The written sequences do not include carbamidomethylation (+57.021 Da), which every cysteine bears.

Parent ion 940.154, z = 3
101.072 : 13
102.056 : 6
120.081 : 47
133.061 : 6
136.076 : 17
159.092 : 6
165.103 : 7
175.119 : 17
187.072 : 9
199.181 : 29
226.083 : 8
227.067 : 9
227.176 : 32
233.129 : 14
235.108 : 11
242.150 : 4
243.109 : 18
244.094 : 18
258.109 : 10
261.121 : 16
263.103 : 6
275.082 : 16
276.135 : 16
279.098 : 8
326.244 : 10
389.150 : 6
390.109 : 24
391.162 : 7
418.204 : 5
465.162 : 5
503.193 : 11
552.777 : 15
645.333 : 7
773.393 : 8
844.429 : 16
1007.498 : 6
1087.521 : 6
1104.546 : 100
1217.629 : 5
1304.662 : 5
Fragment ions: 1104.546 -> y9; 227.176 -> b2; 199.181 -> a2; 243.109 -> internal QN; 244.094 -> internal QD; 175.119 -> y1; 136.076 -> imm Y; 844.429 -> y7; 552.777 -> y9^2+; 101.072 -> imm Q; 235.108 -> internal YA; 258.109 -> internal QE; 326.244 -> b3; 773.393 -> y6; 645.333 -> y5; 1007.498 -> y8; 1087.521 -> y9-NH3; 102.056 -> imm E; 159.092 -> imm W; 1217.629 -> y10; 1304.662 -> y11; 418.204 -> y3; 242.150 -> internal LQ
Likeliest peptide: LIVATNTWLQEASSSLPYAQNLQDR
How sure: high, 90%
Modifications: none
Calculated mass: 2817.4297 Da
Matched intensity: 63%
Cleavages seen: 11 of 24
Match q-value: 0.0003
Protein: Apolipoprotein B (APOB, A0A3Q2HRX3)
Taxon: Equus caballus
Measured neutral mass: 2817.440 Da
Order not shown by the fragments: A4-S14, N21-L22, Q23-D24

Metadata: Organism: Equus caballus. Sample conditions: material: synovial fluid; digestion: Lys-C then trypsin. The protease used was trypsin. Analysis was carried out on Q Exactive.